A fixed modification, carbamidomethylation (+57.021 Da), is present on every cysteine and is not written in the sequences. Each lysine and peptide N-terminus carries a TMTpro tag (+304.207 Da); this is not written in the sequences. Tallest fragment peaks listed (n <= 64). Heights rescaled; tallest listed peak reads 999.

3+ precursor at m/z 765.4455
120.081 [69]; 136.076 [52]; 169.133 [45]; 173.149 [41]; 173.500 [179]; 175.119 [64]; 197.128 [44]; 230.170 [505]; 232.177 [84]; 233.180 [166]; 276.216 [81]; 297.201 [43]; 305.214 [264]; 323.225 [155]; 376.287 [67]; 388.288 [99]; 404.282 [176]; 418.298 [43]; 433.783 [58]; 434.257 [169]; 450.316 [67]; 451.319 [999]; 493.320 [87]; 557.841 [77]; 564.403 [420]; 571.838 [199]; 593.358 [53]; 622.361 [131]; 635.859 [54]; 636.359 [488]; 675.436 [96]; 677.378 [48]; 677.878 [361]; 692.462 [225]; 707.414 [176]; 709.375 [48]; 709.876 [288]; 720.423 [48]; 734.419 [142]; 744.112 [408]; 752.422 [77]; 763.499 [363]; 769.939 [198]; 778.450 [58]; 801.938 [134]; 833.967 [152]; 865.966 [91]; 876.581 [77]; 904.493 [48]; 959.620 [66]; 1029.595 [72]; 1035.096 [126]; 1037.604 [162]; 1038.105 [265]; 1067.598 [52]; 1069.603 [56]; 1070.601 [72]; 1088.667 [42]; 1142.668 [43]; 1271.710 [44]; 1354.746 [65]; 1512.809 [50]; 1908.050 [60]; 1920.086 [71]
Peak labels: 451.319 is y1, 564.403 is y2, 692.462 is y3, 763.499 is y4, 876.581 is y5, 434.257 is b1, 433.783 is b2²⁺, 1142.668 is b4, 571.838 is b4²⁺, 1271.710 is b5, 636.359 is b5²⁺, 709.876 is b6²⁺, 801.938 is b8²⁺, 865.966 is b9²⁺, 675.436 is y3-NH3, 959.620 is y6-CH4SO, 1088.667 is y7-CH4SO, 1354.746 is b6-CH4SO, 744.112 is precursor-CH4SO³⁺, 120.081 is imm. F, 305.214 is intact tag
Ranking:
  EKFEEM(ox)IAQIK: confident, 99%
Modified residues: oxidation on M6
Formula: C85[13C]21H175N17[15N]6O29S
Error: -1.2 ppm
Intensity explained: 50%
Backbone bonds with an ion: 9 of 10
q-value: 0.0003
From protein: T-complex protein 1 subunit epsilon (Cct5, Q68FQ0)

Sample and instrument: Source organism: Rattus norvegicus. The sample: material: whole brain. Protease for the digest: trypsin. Data were collected with HCD fragmentation on Orbitrap Fusion.